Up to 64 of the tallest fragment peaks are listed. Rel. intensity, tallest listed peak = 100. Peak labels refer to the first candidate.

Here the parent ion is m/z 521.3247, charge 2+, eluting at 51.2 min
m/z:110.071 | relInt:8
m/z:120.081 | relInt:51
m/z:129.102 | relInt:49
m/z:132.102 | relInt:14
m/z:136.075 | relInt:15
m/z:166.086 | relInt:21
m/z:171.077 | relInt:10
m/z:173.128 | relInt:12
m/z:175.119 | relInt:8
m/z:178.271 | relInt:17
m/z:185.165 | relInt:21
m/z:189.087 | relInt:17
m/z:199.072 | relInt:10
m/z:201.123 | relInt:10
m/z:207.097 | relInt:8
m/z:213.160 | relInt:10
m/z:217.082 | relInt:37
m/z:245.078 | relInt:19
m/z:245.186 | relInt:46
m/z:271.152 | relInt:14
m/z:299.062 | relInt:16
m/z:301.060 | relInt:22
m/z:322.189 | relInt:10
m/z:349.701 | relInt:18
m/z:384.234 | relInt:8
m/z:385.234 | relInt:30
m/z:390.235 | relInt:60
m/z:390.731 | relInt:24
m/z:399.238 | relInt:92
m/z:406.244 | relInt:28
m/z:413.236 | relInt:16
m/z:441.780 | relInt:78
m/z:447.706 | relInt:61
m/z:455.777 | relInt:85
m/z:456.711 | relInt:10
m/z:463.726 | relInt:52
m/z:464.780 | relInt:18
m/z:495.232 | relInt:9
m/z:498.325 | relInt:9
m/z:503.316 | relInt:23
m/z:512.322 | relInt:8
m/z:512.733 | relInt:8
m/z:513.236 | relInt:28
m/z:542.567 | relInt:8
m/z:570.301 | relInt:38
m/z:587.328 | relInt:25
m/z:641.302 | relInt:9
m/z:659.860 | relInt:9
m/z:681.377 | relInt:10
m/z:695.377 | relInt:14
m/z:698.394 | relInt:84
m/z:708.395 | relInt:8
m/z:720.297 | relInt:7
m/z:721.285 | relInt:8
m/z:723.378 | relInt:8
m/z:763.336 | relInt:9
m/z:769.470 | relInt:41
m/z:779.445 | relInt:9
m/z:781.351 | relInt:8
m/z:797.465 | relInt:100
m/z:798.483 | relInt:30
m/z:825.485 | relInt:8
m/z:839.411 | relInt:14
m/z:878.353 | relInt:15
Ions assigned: 132.102 is y(1) +L | 245.186 is y(2) +I | 271.152 is b(2) +NR | 384.234 is b(3) +L | 570.301 is b(5) +GE | 698.394 is b(6) +K | 349.701 is b(6)++ | 797.465 is b(7) +V | 399.238 is b(7)++ | 455.777 is b(8)++ +I | 779.445 is b(7)-H2O | 390.235 is b(7)-H2O++ | 769.470 is a(7) | 512.322 is parent-H2O++
Proposed peptide: NRLGEKVIL
Assignment confidence: near certain
Modifications: none | Molecular formula: C46H84N14O13 | Calculated monoisotopic mass: 1040.6342 Da | Protein match: General transcription factor II-I repeat domain-containing protein 1 (GTF2IRD1, Q9UHL9) | Residues: 794-802 | Protein's organism: Homo sapiens | Measured neutral mass: 1040.635 Da

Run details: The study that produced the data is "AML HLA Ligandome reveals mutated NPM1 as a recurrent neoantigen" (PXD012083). Sample organism: Homo sapiens. The sample: clinical group: acute myeloid leukemia; extract: HLA-bound peptides (immunoprecipitation). No protease was added before measurement. The technique used to fragment the peptides was HCD.